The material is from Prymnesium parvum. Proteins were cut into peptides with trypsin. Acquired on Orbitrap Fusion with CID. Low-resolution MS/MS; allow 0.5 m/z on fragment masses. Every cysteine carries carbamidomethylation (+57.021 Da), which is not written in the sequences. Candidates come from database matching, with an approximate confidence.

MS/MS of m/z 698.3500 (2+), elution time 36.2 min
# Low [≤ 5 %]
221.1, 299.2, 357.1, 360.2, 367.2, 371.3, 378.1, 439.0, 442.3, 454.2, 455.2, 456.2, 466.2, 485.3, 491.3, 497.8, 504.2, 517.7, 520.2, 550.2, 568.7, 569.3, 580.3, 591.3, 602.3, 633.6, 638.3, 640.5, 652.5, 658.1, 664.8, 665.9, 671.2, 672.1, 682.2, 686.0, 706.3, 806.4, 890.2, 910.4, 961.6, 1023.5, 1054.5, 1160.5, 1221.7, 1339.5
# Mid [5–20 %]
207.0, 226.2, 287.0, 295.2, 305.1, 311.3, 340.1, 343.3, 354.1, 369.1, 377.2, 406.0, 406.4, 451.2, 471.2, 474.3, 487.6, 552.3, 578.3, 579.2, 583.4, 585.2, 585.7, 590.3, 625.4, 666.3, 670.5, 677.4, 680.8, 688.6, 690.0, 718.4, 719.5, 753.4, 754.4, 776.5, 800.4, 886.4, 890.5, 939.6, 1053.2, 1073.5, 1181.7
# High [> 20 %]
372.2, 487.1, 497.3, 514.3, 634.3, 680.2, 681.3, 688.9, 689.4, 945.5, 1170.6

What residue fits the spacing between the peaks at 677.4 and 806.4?
Observed difference: 129.0. Matching residue: glutamate (E). Residue mass: 129.0.

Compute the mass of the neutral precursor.
1394.685 Da, calculated as (m/z − 1.00728) × 2.

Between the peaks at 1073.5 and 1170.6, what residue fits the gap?
Subtraction gives 97.1, which matches the residue mass of proline (P) (97.1).

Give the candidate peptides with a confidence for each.
KPPQPEEQWTR - high

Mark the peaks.
b2	226.2
a3	295.2
b4	451.2
y4	590.3
y10^2+	634.3
b6	677.4
p-H2O^2+	689.4
y5	719.5
b7	806.4
y7	945.5
y8	1073.5
y9	1170.6
b10	1221.7

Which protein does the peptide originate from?
Arp2/3 complex 41 kDa subunit (AB1Y20_012064, A0AB34IME9), residues 71 to 81.

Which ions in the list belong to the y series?
y4, y5, y7, y8, y9 and y10.

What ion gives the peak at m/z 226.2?
The signal at m/z 226.2 is annotated b2: the first 2 residues (KP), charge 1+.

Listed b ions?
b2, b4, b6, b7 and b10.